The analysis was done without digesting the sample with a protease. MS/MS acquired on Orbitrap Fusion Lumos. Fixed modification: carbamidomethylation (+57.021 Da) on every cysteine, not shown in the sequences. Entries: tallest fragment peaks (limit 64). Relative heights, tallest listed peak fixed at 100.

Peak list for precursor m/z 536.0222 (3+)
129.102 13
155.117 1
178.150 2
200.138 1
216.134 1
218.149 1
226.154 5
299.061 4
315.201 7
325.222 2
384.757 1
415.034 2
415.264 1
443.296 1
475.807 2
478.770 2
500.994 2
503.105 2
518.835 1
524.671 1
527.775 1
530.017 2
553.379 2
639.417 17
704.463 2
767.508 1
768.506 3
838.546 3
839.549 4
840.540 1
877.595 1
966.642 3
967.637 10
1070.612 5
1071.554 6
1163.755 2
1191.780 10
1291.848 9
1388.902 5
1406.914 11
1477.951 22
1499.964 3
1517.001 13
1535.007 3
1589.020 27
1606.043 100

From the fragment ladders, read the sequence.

The uncharged mass of the precursor at m/z 536.0222 (3+) is 1605.045 Da.

y-ion ladder, read starting at the C-terminus, from H2O plus a proton (19.018):
y2 218.149: +199.131 = a gap that could be A + K
y3 315.201: +97.052 = P
y4 443.296: +128.095 = K
y6 639.417: +196.121 = a gap that could be P + V
y7 767.508: +128.091 = K
y8 838.546: +71.038 = A
y9 966.642: +128.096 = K
y11 1191.780: +225.138 = a gap that could be K + P
y13 1406.914: +215.134 = a gap that could be K + S
y14 1477.951: +71.037 = A
Last y -> MH+ (whole peptide): 128.10 = K

b ions read from the N-terminal end; the starting point is a proton (1.007):
b2 200.138: +199.131 = a gap that could be A + K
b4 415.264: +215.126 = a gap that could be K + S
b(n) 768.506: +353.242 = an open gap
b(n) 839.549: +71.043 = A
b(n) 967.637: +128.088 = K
b(n) 1163.755: +196.118 = a gap that could be P + V
b(n) 1291.848: +128.093 = K
b(n) 1388.902: +97.054 = P
b(n) 1517.001: +128.099 = K
Taking water and the last b ion from MH+ leaves 71.04 = A

Together the steps give KA[215.126][225.138]KAK[196.118]KPKA, with each open stretch written as its mass.

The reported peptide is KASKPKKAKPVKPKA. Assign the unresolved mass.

215.126 = SK (calculated 215.127)
225.138 = PK (calculated 225.148)
196.118 = PV (calculated 196.121)
Peptide mass: 1605.045 Da (calculated).

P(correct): 99%
Ions assigned: y2 = 218.149; y3 = 315.201; y4 = 443.296; y6 = 639.417; y7 = 767.508; y8 = 838.546; y9 = 966.642; y11 = 1191.780; y13 = 1406.914; y14 = 1477.951; b2 = 200.138; b4 = 415.264; b7 = 768.506; b7++ = 384.757; b8 = 839.549; b9 = 967.637; b11 = 1163.755; b12 = 1291.848; b13 = 1388.902; b14 = 1517.001; b9-NH3++ = 475.807; b14-NH3 = 1499.964; precursor-H2O+++ = 530.017; precursor = 1606.043; internal SK = 216.134; internal KP = 226.154; internal KPV = 325.222; internal PKKAK = 553.379